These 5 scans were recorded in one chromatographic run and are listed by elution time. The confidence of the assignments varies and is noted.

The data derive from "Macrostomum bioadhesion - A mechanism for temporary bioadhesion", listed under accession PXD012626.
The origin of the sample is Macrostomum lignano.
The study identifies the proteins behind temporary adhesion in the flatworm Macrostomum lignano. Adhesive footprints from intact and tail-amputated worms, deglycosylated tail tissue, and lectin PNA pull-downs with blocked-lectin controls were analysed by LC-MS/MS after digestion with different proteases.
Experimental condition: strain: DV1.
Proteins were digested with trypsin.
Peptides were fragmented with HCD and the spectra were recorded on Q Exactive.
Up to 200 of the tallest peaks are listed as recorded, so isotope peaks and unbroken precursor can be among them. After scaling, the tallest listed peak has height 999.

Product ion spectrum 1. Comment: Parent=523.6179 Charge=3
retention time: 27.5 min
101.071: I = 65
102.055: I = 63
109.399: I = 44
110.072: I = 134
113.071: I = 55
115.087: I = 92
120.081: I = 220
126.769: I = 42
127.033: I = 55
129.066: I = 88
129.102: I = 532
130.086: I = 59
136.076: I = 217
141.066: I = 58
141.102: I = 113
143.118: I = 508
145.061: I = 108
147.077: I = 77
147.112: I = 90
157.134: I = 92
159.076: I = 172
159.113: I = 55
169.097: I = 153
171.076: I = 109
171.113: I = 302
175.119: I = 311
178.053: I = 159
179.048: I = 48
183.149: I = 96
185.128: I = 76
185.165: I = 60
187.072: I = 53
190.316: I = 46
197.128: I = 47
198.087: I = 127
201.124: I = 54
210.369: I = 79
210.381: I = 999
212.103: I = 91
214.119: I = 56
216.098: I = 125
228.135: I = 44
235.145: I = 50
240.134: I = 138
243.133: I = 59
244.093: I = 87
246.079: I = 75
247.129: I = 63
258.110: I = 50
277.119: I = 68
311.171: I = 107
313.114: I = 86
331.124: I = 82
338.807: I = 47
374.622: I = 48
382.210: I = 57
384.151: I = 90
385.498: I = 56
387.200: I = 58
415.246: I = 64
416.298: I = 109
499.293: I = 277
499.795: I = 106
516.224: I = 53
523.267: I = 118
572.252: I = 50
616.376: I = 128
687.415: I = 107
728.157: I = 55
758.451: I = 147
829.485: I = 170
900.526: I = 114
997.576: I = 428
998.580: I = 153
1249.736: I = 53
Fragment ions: 175.12: y1 +R; 416.30: y3 +LK; 616.38: y5 +AE; 687.42: y6 +A; 758.45: y7 +A; 829.49: y8 +A; 415.25: y8++; 900.53: y9 +A; 997.58: y10 +P; 499.29: y10++; 171.11: b2 +VA; 240.13: b3-H2O; 143.12: a2; 198.09: int ASG-H2O; 214.12: int AAA; 216.10: int ASG; 244.09: int GAD; 258.11: int ADA; 311.17: int APAA; 331.12: int SGAD; 382.21: int PAAAA; 102.06: imm E; 499.80: y10++ M+1; 998.58: y10 M+1
Candidate sequences:
#1 VASGADAPAAAAAELKR [near certain, 99%]
Molecular formula: C66H113N21O23
Error: +0.0 ppm
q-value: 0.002
Order not shown by the fragments: V1-A2, S3-A7, A13-E14, L15-K16

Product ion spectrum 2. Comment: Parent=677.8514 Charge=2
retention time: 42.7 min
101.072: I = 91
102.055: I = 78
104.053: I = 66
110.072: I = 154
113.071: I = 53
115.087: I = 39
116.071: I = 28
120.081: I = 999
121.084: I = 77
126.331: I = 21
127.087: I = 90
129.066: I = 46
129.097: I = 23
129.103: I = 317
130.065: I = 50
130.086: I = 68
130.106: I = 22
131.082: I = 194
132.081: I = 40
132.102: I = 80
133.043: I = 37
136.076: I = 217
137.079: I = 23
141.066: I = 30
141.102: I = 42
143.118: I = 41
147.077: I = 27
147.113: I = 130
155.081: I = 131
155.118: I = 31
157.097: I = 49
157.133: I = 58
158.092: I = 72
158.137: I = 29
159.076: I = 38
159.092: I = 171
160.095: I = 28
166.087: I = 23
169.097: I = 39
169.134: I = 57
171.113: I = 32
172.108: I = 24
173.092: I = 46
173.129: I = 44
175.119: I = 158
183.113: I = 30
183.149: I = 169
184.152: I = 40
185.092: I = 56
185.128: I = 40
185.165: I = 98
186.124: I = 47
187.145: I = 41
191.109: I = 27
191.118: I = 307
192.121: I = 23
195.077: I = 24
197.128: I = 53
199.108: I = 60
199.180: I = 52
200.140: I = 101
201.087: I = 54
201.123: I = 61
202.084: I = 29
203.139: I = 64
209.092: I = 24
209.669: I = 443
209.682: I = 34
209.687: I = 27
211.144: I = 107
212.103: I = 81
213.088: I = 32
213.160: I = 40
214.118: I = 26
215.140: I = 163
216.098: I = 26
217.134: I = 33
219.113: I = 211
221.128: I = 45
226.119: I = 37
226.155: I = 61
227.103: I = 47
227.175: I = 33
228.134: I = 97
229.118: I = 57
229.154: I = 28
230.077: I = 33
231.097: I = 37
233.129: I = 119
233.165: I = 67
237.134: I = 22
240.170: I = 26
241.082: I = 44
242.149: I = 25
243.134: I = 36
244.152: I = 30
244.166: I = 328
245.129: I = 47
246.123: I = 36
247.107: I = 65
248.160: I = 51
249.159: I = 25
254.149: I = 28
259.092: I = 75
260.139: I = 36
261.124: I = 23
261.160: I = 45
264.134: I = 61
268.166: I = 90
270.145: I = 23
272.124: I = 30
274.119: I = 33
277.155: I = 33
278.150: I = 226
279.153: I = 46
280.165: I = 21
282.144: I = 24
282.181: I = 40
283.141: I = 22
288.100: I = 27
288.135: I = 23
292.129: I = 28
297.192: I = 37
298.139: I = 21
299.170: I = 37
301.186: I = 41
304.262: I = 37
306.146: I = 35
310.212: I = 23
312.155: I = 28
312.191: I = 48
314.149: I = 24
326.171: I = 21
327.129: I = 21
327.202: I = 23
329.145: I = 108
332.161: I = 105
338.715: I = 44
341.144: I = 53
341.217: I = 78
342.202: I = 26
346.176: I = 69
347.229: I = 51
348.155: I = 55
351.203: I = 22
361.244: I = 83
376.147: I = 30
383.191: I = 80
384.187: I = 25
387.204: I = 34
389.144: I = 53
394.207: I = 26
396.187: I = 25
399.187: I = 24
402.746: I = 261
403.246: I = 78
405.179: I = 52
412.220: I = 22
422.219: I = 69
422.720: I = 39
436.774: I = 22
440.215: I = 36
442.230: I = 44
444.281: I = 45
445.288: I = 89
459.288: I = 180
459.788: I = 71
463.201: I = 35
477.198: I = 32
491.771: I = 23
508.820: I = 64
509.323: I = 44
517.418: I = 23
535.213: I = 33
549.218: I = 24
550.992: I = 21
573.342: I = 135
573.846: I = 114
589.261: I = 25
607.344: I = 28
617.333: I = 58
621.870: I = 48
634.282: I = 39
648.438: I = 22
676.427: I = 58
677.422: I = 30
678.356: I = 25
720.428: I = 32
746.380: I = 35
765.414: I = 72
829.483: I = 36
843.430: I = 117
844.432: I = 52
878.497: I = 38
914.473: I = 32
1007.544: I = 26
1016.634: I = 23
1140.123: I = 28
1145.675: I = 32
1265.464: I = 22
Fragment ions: 147.11: y1 +K; 248.16: y2 +T; 361.24: y3 +L; 765.41: y7; 878.50: y8 +I; 1007.54: y9 +E; 219.11: b2 +FA; 348.16: b3 +E; 477.20: b4 +E; 129.10: y1-H2O; 130.09: y1-NH3; 573.34: y5-H2O; 191.12: a2; 405.18: int SSMV; 102.06: imm E; 104.05: imm M; 120.08: imm F; 121.08: imm F M+1; 130.11: y1-H2O M+1; 192.12: a2 M+1
Candidate sequences:
#1 FAEEISSMVLTK [likely, 80%]

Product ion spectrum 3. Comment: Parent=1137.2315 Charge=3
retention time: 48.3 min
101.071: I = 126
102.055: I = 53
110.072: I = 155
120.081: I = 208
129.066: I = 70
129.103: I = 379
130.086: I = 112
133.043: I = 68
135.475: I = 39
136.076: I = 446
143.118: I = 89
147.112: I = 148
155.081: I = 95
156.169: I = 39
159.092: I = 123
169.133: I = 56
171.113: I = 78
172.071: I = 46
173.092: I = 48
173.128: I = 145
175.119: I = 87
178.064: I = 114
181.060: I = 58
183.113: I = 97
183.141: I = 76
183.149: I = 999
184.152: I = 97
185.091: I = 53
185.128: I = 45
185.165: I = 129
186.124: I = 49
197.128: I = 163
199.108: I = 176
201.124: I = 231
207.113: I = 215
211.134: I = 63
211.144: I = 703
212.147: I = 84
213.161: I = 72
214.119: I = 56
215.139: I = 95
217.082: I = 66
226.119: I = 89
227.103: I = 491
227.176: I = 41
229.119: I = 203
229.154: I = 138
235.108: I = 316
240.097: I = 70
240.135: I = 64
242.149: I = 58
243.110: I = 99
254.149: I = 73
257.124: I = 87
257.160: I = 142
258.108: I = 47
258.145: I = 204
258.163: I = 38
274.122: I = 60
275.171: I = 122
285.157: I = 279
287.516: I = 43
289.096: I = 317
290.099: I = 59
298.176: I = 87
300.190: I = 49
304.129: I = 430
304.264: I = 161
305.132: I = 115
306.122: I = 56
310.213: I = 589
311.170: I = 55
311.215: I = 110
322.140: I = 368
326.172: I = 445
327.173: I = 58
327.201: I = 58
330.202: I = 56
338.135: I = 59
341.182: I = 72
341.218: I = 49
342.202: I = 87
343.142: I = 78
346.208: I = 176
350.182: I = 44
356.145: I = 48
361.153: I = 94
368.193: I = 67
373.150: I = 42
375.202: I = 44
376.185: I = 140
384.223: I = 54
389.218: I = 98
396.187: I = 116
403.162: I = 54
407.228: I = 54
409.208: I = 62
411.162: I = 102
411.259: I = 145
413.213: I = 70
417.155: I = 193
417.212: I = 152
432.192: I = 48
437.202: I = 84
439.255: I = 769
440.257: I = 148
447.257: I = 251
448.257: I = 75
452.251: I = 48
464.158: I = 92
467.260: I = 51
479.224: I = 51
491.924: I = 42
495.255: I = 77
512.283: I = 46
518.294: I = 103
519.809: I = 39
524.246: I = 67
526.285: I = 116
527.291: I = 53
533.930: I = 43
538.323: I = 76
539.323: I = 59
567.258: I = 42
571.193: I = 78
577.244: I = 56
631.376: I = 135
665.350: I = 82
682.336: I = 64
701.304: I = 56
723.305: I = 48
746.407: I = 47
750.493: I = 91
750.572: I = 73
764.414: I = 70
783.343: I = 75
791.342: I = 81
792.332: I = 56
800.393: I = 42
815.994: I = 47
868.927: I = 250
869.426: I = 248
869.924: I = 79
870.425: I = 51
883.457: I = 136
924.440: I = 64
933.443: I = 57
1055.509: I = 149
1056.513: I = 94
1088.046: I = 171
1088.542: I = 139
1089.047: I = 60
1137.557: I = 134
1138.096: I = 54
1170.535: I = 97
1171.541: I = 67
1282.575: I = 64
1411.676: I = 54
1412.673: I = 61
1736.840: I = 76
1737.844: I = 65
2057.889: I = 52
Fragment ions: 147.11: y1 +K; 275.17: y2 +Q; 346.21: y3 +A; 447.26: y4 +T; 518.29: y5 +A; 631.38: y6 +L; 746.41: y7 +D; 883.46: y8 +H; 1055.51: y10 +GD; 1170.54: y11 +D; 1411.68: y13 +LQ; 1736.84: y16 +PEV; 868.93: y16++; 933.44: y17++ +E; 1088.05: y20++ +PIV; 235.11: b2 +YA; 322.14: b3 +S; 723.31: b6 +IC(+57.02)Q; 129.10: y1-H2O; 130.09: y1-NH3; 257.16: y2-H2O; 258.15: y2-NH3; 924.44: y17-H2O++; 304.13: b3-H2O; 417.21: b4-H2O; 577.24: b5-H2O; 207.11: a2; 285.16: int NGL; 310.21: int LVP; 326.17: int VEP; 338.14: int EPE-H2O; 341.22: int VLQ; 342.20: int IVE; 343.14: int SIC(+57.02)-H2O; 356.15: int EPE; 361.15: int SIC(+57.02); 384.22: int NGLV; 413.21: int QNGL; 417.16: int C(+57.02)QQ; 432.19: int ASIC(+57.02); 439.26: int PIVE; 665.35: int PIVEPE; 682.34: int PEVLQD; 101.07: imm Q; 102.06: imm E; 110.07: imm H; 133.04: imm C(cam); 136.08: imm Y; 258.16: y2-H2O M+1; 305.13: b3-H2O M+1; 311.22: int LVP M+1; 327.17: int VEP M+1; 440.26: int PIVE M+1; 448.26: y4 M+1; 869.43: y16++ M+1; 869.92: y16++ M+2; 870.43: y16++ M+3; 1056.51: y10 M+1; 1088.54: y20++ M+1; 1089.05: y20++ M+2; 1171.54: y11 M+1; 1412.67: y13 M+1; 1737.84: y16 M+1
Candidate sequences:
#1 YASIC(+57.02)QQNGLVPIVEPEVLQDGDHDLATAQK selected as M+1 [very likely, 85%]
Molecular formula: C147H234N40O51S
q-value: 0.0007
Order not shown by the fragments: Y1-A2, I4-Q6, Q7-V11, P12-V14, P16-V18, L19-Q20, G22-D23

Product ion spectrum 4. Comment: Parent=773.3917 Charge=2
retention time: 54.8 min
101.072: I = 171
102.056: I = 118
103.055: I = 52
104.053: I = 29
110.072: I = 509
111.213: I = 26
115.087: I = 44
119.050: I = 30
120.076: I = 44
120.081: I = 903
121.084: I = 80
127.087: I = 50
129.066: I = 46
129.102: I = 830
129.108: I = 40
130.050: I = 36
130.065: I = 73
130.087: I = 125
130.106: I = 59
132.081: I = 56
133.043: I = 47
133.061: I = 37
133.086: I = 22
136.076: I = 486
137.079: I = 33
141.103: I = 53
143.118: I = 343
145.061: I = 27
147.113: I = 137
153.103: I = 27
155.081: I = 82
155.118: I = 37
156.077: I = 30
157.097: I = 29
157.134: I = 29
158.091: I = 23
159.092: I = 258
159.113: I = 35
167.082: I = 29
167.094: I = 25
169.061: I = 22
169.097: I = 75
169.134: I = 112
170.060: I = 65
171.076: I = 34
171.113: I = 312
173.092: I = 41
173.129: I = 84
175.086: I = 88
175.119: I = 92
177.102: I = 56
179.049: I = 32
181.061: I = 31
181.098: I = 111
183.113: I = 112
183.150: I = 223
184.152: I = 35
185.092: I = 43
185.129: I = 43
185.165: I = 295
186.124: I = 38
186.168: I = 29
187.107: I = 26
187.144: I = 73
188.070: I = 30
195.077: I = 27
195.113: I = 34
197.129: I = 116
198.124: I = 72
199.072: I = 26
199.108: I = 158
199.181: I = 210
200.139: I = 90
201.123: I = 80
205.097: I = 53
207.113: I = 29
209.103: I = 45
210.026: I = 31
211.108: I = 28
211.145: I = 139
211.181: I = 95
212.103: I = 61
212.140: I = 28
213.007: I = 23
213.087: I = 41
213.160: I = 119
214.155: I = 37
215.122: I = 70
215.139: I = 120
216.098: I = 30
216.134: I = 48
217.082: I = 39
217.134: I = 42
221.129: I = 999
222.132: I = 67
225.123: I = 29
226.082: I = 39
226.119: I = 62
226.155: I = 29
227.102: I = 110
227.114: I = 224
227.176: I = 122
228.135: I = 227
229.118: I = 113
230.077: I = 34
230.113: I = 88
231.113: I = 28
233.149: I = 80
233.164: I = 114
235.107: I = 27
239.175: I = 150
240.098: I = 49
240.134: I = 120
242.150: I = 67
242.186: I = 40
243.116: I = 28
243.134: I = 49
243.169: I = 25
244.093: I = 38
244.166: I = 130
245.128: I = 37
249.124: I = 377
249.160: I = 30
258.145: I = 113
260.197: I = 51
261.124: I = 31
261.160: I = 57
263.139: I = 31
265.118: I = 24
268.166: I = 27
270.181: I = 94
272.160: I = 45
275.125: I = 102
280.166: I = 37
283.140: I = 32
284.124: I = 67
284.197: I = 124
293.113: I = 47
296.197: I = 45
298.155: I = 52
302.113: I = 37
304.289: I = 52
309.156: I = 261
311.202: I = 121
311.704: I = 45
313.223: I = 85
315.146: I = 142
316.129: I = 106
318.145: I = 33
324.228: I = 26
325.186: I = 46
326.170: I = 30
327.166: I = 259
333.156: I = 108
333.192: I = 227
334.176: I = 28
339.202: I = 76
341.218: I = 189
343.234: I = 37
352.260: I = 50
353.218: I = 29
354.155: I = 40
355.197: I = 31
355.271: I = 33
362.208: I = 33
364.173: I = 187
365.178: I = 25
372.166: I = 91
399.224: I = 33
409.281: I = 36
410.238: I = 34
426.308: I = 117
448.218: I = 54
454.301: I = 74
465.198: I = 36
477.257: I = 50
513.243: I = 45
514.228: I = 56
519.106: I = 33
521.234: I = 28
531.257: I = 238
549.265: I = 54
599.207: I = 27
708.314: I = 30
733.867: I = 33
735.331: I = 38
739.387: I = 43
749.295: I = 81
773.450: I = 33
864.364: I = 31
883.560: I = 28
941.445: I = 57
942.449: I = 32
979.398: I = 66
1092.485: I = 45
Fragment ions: 147.11: y1 +K; 333.19: y2 +W; 448.22: y3 +D; 549.27: y4 +T; 735.33: y6 +GE; 864.36: y7 +E; 979.40: y8 +D; 1092.49: y9 +I; 171.11: b2 +GL; 284.20: b3 +L; 341.22: b4 +G; 454.30: b5 +L; 129.10: y1-H2O; 130.09: y1-NH3; 531.26: y4-H2O; 153.10: b2-H2O; 143.12: a2; 313.22: a4; 426.31: a5; 102.06: imm E; 159.09: imm W
Candidate sequences:
#1 GLLGLIDEGETDWK [very likely, 95%]
Molecular formula: C69H108N16O24
Error: -2.2 ppm
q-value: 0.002
Order not shown by the fragments: G1-L2, G9-E10

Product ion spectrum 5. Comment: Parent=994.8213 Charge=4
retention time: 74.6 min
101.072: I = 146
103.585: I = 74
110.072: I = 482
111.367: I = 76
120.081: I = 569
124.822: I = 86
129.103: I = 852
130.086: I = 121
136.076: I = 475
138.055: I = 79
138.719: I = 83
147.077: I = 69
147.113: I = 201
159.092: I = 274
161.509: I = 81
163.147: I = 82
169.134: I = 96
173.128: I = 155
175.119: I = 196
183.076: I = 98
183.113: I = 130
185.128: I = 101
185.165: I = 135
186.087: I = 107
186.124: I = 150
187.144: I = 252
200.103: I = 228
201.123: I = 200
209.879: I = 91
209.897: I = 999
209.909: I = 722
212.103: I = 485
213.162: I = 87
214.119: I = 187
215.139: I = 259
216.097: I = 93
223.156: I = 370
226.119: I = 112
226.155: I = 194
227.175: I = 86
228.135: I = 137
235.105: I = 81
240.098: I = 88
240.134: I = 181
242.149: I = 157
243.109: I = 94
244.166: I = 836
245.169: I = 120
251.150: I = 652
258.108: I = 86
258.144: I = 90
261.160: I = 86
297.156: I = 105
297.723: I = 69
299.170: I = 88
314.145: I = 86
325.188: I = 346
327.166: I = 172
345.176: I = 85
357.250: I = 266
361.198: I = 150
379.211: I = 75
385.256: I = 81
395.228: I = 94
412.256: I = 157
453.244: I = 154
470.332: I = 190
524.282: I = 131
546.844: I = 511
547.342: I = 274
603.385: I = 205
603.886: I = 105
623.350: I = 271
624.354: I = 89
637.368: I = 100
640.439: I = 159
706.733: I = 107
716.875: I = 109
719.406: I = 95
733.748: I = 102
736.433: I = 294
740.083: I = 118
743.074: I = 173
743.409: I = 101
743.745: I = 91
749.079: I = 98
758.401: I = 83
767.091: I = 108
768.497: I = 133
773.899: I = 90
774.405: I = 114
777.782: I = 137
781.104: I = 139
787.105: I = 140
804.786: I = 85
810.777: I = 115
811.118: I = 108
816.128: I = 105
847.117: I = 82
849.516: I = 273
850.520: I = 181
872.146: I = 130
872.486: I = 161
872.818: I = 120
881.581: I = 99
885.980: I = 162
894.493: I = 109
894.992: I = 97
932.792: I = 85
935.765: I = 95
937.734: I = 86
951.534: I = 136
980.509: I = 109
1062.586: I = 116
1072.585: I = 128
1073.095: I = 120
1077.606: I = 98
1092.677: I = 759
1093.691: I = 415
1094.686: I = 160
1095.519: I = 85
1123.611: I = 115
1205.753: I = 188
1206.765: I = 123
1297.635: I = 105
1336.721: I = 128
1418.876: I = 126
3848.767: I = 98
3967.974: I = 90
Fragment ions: 147.11: y1 +K; 244.17: y2 +P; 357.25: y3 +L; 470.33: y4 +L; 640.44: y6 +AV; 768.50: y7 +Q; 881.58: y8 +I; 1092.68: y10 +PN; 546.84: y10++; 1205.75: y11 +L; 603.39: y11++; 1418.88: y14 +GGV; 251.15: b2 +HL; 379.21: b3 +Q; 716.88: b12++; 951.53: b16++; 1123.61: b20++; 787.11: b21+++ +I; 810.78: b22+++ +A; 1336.72: b25++ +QGG; 129.10: y1-H2O; 130.09: y1-NH3; 226.16: y2-H2O; 361.20: b3-H2O; 885.98: b15-H2O++; 223.16: a2; 214.12: int GGV; 240.13: int LSG-H2O; 243.11: int QGG; 258.14: int LSG; 299.17: int QAV; 314.15: int AQGG; 325.19: int LPN; 345.18: int SGVT; 412.26: int IQAV; 453.24: int PNIQ; 524.28: int PNIQA; 623.35: int PNIQAV; 101.07: imm Q; 110.07: imm H; 245.17: y2 M+1; 547.34: y10++ M+1; 603.89: y11++ M+1; 624.35: int PNIQAV M+1; 811.12: b22+++ M+1; 1206.77: y11 M+1
Candidate sequences:
#1 HLQLAIRNDEELN(+0.98)KLLSGVTIAQGGVLPNIQAVLLPK [long shot, 30%]
#2 HLQLAIRN(+0.98)DEELNKLLSGVTIAQGGVLPNIQAVLLPK [long shot, 15%]
#3 HLQLAIRNDEELNKLLSGVTIAQ(+0.98)GGVLPNIQAVLLPK [long shot, 5%]
Localization is not certain.